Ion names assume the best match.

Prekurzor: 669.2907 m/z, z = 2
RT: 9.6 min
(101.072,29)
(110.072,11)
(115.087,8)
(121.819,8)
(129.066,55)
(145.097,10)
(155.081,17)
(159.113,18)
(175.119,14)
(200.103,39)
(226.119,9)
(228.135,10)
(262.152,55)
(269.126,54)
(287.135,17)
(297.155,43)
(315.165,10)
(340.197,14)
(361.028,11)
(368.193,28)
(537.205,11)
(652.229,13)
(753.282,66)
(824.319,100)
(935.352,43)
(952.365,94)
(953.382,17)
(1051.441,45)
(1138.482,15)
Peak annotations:
mz,ion
824.319,y7+
952.365,y8+
753.282,y6+
129.066,b2+
262.152,y2+
269.126,b4-H2O+
1051.441,y9+
935.352,y8-NH3+
297.155,int. SVQ-H2O
200.103,b3+
101.072,a2+
368.193,b5-H2O+
287.135,b4+
1138.482,y10+
175.119,y1+
652.229,y5+
537.205,y4+
228.135,int. VQ
315.165,int. SVQ
Leading candidate: GAASVQATDC(cam)DSR
Conf.: confident
Mods: carbamidomethylation on C10; Monoisotopic mass: 1336.5677 Da; Bond coverage: 10 of 12; Protein match: Methyltransferase (MXAN_4925, Q1D2P2); Residues: 226-238; Species: Myxococcus xanthus; Precursor neutral mass: 1336.567 Da; Residues the ladder does not order: G1-A2, C10-D11

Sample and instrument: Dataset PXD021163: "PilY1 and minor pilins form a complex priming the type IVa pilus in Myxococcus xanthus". Material from Myxococcus xanthus DK 1622 was analysed. The sample: strain: DK1622 derivative. The proteins underwent trypsin digestion. Recorded on Q Exactive.